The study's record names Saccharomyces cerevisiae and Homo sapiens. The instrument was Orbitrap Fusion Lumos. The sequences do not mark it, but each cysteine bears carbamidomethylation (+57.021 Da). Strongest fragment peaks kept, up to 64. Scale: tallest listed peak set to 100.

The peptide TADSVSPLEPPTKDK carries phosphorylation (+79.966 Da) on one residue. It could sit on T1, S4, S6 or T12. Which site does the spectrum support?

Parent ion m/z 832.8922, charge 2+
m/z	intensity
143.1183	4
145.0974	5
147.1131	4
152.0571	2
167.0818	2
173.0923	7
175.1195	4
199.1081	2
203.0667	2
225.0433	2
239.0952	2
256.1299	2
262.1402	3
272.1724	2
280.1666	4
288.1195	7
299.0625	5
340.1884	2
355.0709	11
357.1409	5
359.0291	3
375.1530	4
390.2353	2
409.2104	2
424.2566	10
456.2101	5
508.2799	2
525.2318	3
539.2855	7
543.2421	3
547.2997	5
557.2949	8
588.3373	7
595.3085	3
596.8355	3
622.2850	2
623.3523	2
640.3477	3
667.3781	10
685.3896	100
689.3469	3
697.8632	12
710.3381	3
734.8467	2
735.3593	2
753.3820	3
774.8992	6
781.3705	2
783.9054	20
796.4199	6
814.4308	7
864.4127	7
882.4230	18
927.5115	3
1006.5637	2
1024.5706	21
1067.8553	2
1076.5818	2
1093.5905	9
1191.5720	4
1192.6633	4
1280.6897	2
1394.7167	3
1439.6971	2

The site turns out to be S6: TADSVS[+79.9663]PLEPPTKDK. The signal assigned to b4 at 375.1530 and y10 at 1191.5720 is compatible with S6 and not with S4. Modification at S6 explains b2 at 173.0923, b3 at 288.1195 and y10 at 1191.5720; modification at T1 does not. Agreement with y5 at 588.3373, y6 at 685.3896 and y9 at 1024.5706 is found for S6 but not for T12.

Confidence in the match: very strong
Marked peaks: 685.3896 = y6, 1024.5706 = y9, 783.9054 = p-H3PO4(2+), 882.4230 = b9-H3PO4, 697.8632 = y13-H3PO4(2+), 424.2566 = internal-PPTK, 667.3781 = y6-H2O, 1093.5905 = y10-H3PO4, 173.0923 = b2, 588.3373 = y5, 288.1195 = b3, 814.4308 = y7, 539.2855 = internal-PPTKD, 796.4199 = y7-H2O, 145.0974 = a2, 357.1409 = b4-H2O, 547.2997 = y10-H3PO4(2+), 456.2101 = b5-H2O, 1192.6633 = y11-H3PO4, 1191.5720 = y10, 375.1530 = b4, 147.1131 = y1, 1394.7167 = y13-H3PO4, 927.5115 = y8, 262.1402 = y2, 753.3820 = b8-H3PO4, 640.3477 = y12-H3PO4(2+), 543.2421 = b6-H3PO4, 596.8355 = y11-H3PO4(2+), 390.2353 = y3, 1006.5637 = y9-H2O, 203.0667 = internal-DS, 340.1884 = internal-PLE, 199.1081 = internal-PT